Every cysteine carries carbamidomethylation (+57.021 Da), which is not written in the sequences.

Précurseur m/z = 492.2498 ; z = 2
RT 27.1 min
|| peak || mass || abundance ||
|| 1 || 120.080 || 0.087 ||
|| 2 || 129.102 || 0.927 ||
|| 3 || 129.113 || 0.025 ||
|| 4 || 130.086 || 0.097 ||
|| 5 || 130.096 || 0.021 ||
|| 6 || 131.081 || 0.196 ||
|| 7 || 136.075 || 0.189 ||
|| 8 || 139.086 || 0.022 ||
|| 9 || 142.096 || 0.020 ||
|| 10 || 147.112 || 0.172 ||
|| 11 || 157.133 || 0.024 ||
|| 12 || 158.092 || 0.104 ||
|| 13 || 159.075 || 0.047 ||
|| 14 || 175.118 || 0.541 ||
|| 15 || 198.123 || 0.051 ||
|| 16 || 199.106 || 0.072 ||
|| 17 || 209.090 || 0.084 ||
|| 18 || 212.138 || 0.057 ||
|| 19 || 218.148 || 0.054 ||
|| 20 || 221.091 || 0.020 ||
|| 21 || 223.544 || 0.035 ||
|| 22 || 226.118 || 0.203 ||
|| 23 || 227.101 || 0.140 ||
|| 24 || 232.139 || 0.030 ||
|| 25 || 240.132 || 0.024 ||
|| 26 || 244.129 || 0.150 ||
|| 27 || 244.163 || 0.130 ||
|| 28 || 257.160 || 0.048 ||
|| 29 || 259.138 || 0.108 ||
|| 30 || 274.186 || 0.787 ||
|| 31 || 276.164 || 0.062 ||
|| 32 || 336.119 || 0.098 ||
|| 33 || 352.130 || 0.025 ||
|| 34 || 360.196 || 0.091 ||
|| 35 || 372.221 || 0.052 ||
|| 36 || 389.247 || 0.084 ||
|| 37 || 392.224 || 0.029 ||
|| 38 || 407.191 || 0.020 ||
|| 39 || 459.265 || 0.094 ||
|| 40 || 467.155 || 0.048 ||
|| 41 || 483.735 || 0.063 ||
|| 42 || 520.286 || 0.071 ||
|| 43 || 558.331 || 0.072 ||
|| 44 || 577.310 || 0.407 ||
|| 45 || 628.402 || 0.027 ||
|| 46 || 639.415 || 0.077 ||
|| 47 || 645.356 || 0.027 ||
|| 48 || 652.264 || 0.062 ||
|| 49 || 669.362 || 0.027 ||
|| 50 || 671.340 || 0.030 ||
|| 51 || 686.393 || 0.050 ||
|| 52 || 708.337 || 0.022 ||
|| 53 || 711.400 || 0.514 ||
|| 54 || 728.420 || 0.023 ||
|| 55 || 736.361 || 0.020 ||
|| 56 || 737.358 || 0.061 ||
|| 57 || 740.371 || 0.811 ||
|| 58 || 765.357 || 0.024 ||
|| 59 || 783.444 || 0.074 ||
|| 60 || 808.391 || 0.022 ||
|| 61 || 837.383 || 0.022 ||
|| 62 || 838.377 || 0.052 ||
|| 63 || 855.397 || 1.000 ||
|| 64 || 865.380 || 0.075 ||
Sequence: KDYGMLTR
P(correct): 99%
Close rivals: none
Modified residues: none
Precursor error: -5.6 ppm
Bonds covered: 7 of 7
Source protein: Structural maintenance of chromosomes protein 1B (Smc1b, Q920F6)
Measured neutral mass: 982.485 Da
Residues whose order the peaks leave open: none
Annotated peaks: y_1 at 175.12 | y_2 at 276.16 | y_3 at 389.25 | y_4 at 520.29 | y_5 at 577.31 | y_6 at 740.37 | y_7 at 855.40 | b_2 at 244.13 | b_3 at 407.19 | b_6 at 708.34 | y_1-NH3 at 158.09 | y_2-NH3 at 259.14 | y_3-NH3 at 372.22 | y_7-H2O at 837.38 | y_7-NH3 at 838.38 | b_2-H2O at 226.12 | b_2-NH3 at 227.10 | prec-NH3 2+ at 483.74 | int. YG at 221.09 | int. DYG at 336.12 | int. YGM at 352.13 | int. DYGM at 467.16 | immonium R at 129.11 | immonium Y at 136.08

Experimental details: The analysed material came from Mus musculus. Experimental condition: material: male germ cells; fraction: fraction 3. For digestion, trypsin was used. Instrument: Q Exactive HF (fragmentation by HCD).